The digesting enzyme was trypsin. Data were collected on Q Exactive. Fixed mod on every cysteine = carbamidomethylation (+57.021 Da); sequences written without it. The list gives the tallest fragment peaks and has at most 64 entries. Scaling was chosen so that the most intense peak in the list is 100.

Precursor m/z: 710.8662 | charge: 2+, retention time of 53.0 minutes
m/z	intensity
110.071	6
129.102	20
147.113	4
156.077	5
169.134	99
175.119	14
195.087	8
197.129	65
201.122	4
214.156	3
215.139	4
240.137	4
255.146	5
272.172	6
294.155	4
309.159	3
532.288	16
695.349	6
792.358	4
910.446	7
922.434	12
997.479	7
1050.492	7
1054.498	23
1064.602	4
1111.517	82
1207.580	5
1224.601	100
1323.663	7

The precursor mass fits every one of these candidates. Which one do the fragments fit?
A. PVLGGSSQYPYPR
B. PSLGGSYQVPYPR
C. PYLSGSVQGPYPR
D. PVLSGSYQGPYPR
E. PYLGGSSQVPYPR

A, that is, PVLGGSSQYPYPR. Number of matched b and y ions: 11 for A, 4 for B, 4 for C, 7 for D and 4 for E.

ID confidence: confident
Fragment assignments: y11 at 1224.601, a2 at 169.134, y10 at 1111.517, b2 at 197.129, y9 at 1054.498, y4 at 532.288, y1 at 175.119, y7 at 910.446, y8 at 997.479, y12 at 1323.663, y5 at 695.349, y2 at 272.172, y11-NH3 at 1207.580, y2-NH3 at 255.146